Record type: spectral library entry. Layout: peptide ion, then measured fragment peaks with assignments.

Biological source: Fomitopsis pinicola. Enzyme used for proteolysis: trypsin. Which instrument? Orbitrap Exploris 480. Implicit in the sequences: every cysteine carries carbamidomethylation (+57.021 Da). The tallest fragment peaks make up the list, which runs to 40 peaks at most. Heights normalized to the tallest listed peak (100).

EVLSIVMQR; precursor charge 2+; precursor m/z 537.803
120.081 8.7
129.102 12.5
136.076 9.9
141.374 3.8
147.113 5.7
157.137 4.2
171.944 3.8
173.128 14.7
175.119 25.9 [y1]
183.113 28.0
185.165 24.3 [internal VL-CO]
187.144 26.3
201.123 80.5 [a2]
211.109 6.8 [b2-H2O]
213.159 6.8 [internal VL]
215.139 7.1
226.551 100.0
229.119 30.2 [b2]
243.133 4.8
260.197 7.6
286.151 6.3 [y2-NH3]
299.062 12.2
303.177 5.1 [y2]
324.191 6.5 [b3-H2O]
342.202 5.2 [b3]
393.212 9.2
411.226 5.3 [b4-H2O]
417.193 5.8 [y3-NH3]
434.219 17.7 [y3]
516.255 4.3 [y4-NH3]
533.286 52.2 [y4]
567.842 4.1
646.370 26.2 [y5]
692.370 11.3
733.402 65.4 [y6]
775.409 7.7
806.430 5.7
807.430 6.0
846.485 54.0 [y7]
912.454 4.8
Match confidence: 99%